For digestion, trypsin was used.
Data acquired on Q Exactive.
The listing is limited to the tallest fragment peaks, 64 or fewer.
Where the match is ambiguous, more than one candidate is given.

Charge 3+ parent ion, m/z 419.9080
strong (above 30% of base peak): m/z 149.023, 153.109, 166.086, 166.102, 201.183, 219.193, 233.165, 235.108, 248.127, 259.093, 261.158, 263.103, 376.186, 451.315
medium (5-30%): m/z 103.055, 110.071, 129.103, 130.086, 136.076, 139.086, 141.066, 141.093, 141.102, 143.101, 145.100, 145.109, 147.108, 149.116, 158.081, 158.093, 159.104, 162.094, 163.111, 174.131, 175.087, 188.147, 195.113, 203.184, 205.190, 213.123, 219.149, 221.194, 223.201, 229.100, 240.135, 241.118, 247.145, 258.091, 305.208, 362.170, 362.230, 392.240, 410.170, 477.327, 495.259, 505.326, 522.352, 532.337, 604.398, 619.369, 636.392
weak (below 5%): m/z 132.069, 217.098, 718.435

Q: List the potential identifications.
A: LFDFVNAK(itraq8)
Match probability: 0.98
Alternative assignments: none

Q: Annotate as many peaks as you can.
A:
ion	m/z
y1	451.315
y2	522.352
y3	636.392
b2	261.158
b3	376.186
y2-NH3	505.326
y3-NH3	619.369
y4-NH3	718.435
a2	233.165
int DFV	362.170
int FDF	410.170
intact tag	305.208

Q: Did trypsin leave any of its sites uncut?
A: Count: 0.

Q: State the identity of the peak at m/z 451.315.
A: The signal at m/z 451.315 corresponds to y1, namely the last residue (K), charge 1+.

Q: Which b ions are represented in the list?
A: b2 and b3.

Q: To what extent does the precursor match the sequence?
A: theoretical_mz=419.9097; error=-4.0 ppm.